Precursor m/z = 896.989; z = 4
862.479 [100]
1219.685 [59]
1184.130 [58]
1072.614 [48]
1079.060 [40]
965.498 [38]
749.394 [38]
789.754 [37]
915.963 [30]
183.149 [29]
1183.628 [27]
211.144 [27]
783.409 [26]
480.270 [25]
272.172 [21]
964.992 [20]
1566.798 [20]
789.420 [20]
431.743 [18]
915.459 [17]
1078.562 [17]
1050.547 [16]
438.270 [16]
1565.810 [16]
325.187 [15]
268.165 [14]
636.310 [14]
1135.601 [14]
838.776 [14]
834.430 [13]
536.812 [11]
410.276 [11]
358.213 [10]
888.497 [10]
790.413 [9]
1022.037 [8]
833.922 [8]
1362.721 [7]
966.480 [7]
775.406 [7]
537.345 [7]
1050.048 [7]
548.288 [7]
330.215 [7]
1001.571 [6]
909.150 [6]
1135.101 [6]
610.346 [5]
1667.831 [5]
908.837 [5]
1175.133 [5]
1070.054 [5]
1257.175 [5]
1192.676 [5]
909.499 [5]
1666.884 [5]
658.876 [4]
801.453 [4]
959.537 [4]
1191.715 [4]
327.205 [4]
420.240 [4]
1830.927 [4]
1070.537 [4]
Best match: (+304.21)-DSEILPLFPLGGIVYTPNSEHILNIFEPR
Assignment confidence: high, 99%
Molecular formula: C160[13C]7H258N39[15N]O47; Calculated mass: 3583.9233 Da; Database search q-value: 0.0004; Protein match: Lon N-terminal domain-containing protein (PTTT1_LOCUS37390, A0A8J9X6G6); Organism: Phaeodactylum tricornutum; Precursor neutral mass: 3583.927 Da; Residues whose order the peaks leave open: S2-E3, G12-I13, P17-H21, N24-I25, F26-E27, P28-R29
Peak labels:
862.479 [100] b5
1219.685 [59] b8
1184.130 [58] y21++ M+1
1072.614 [48] b7
1079.060 [40] y19++ M+1
965.498 [38] y16++ M+1
749.394 [38] b4
789.754 [37] y21+++ M+1
915.963 [30] y15++ M+1
183.149 [29] internal-LP-CO
1183.628 [27] y21++
211.144 [27] internal-LP
783.409 [26] y13++
480.270 [25] n/a
272.172 [21] y2
964.992 [20] y16++
1566.798 [20] n/a
789.420 [20] y21+++
431.743 [18] n/a
915.459 [17] y15++
1078.562 [17] y19++
1050.547 [16] y18++ M+1
438.270 [16] internal-PLGGI
1565.810 [16] y13
325.187 [15] internal-PLGG
268.165 [14] internal-PLG
636.310 [14] b3
1135.601 [14] y20++ M+1
838.776 [14] n/a
834.430 [13] y14++ M+1
536.812 [11] n/a
410.276 [11] n/a
358.213 [10] internal-PLF
888.497 [10] y7
790.413 [9] n/a
1022.037 [8] n/a
833.922 [8] y14++
1362.721 [7] n/a
966.480 [7] n/a
775.406 [7] y6
537.345 [7] n/a
1050.048 [7] y18++
548.288 [7] y4
330.215 [7] n/a
1001.571 [6] y8
909.150 [6] n/a
1135.101 [6] y20++
610.346 [5] n/a
1667.831 [5] n/a
908.837 [5] n/a
1175.133 [5] y21-NH3++
1070.054 [5] y19-NH3++
1257.175 [5] y22++
1192.676 [5] n/a
909.499 [5] n/a
1666.884 [5] y14
658.876 [4] n/a
801.453 [4] n/a
959.537 [4] b6
1191.715 [4] n/a
327.205 [4] internal-GGIV
420.240 [4] b1
1830.927 [4] n/a
1070.537 [4] n/a

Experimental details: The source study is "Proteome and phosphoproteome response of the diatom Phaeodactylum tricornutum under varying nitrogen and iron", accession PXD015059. The sample is from Phaeodactylum tricornutum. The sample: material: cells. Protein digestion was performed with trypsin. Instrument used: LTQ Orbitrap Velos.